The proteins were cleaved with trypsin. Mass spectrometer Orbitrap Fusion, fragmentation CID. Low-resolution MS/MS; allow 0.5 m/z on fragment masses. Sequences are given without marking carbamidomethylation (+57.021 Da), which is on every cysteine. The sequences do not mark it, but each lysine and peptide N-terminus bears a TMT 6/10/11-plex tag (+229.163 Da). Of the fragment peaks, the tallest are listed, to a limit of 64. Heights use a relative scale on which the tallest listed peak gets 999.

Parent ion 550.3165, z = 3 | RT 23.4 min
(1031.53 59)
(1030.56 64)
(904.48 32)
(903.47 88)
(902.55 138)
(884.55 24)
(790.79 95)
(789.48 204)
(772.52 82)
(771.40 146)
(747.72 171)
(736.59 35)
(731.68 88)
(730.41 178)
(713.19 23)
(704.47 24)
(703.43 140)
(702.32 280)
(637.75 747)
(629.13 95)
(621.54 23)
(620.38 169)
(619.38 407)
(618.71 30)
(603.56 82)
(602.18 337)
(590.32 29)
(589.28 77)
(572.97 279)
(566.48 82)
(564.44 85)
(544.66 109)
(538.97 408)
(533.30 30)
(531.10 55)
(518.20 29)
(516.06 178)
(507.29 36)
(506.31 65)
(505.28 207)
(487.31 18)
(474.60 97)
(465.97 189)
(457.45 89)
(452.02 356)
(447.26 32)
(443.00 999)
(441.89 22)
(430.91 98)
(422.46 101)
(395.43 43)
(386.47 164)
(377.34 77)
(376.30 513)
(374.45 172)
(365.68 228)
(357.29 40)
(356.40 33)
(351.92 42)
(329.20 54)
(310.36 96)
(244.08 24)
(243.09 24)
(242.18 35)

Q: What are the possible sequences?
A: MEVISLQNEK
ID confidence: 0.99

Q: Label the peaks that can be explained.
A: 310.36 [y3^2], 374.45 [y4^2], 376.30 [y1], 377.34 [y1 isotope], 386.47 [b5-18^2], 395.43 [b5^2], 430.91 [y5^2], 443.00 [b6-18^2], 452.02 [b6^2], 474.60 [y6^2], 487.31 [y2-18], 505.28 [y2], 506.31 [y2 isotope], 516.06 [b7^2], 531.10 [y7^2], 544.66 [precursor-18^3], 572.97 [b8^2], 589.28 [b3], 590.32 [b3 isotope], 619.38 [y3], 620.38 [y3 isotope], 637.75 [b9^2], 702.32 [b4], 703.43 [b4 isotope], 730.41 [y4-17], 771.40 [b5-18], 772.52 [b5-18 isotope], 789.48 [b5], 884.55 [b6-18], 902.55 [b6], 903.47 [b6 isotope], 1030.56 [b7]

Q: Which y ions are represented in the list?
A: y1, y2, y3, y4, y5, y6 and y7.